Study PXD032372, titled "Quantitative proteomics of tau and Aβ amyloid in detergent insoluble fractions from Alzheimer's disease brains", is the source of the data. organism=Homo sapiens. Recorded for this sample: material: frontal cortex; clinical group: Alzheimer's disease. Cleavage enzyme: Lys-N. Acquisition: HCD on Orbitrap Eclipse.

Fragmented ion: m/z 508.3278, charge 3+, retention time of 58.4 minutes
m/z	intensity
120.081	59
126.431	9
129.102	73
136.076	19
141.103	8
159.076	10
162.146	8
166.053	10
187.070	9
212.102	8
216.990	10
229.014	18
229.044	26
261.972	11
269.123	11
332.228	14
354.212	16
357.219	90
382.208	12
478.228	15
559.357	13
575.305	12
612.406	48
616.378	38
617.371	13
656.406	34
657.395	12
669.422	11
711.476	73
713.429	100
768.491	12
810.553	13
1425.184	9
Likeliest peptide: KLGLSLVVPGGGIK[+57.0215]K, probability 30%; KLGLSLVVPGGGIKK[+57.0215], probability 10%
The doubt is over which residue is modified.
Neutral mass: 1521.962 Da
Assignments (first sequence):
129.102  y1-H2O
141.103  b3-H2O^2+
212.102  int. PGG
269.123  int. PGGG
332.228  y2
357.219  y7^2+
382.208  int. PGGGI
559.357  y5
612.406  b6
616.378  y6
711.476  b7
713.429  y7
810.553  b8